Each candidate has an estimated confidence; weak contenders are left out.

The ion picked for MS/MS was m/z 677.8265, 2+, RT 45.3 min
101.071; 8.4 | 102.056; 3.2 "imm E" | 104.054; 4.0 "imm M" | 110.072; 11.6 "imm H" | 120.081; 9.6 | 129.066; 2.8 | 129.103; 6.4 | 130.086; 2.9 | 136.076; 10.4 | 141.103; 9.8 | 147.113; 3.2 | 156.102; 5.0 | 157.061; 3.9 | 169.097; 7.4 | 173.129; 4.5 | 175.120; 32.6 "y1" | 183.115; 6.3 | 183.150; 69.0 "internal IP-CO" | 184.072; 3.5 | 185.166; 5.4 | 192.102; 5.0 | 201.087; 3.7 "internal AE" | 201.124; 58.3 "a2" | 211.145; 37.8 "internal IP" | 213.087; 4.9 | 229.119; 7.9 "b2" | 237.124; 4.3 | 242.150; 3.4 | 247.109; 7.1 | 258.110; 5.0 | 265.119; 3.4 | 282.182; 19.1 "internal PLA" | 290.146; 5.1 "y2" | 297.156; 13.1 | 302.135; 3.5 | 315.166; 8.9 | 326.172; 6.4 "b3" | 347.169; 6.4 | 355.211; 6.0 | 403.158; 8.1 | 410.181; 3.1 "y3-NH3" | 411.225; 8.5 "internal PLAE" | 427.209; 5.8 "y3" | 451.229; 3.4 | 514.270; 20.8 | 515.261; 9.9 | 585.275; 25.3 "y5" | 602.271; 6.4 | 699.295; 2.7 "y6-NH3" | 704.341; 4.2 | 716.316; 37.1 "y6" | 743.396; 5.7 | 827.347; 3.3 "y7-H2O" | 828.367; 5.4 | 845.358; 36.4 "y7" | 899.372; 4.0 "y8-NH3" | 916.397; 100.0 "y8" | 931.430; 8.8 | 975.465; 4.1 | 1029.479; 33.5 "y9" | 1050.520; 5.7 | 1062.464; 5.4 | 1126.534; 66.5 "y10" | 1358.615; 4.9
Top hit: DIPLAEMASHDR, probability 99%
Mods: none
Mass error: +2.8 ppm
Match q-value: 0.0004
From protein: Solute-binding protein family 5 domain-containing protein (HMPREF9195_01701, A0AA87NNS8)
Order not fixed by the main ion series: D1-I2, A8-S9

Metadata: Sample details: organism: Treponema sp. T19; material: cell pellet. Protein digestion was performed with trypsin. The mass spectrometer used for acquisition was Q Exactive.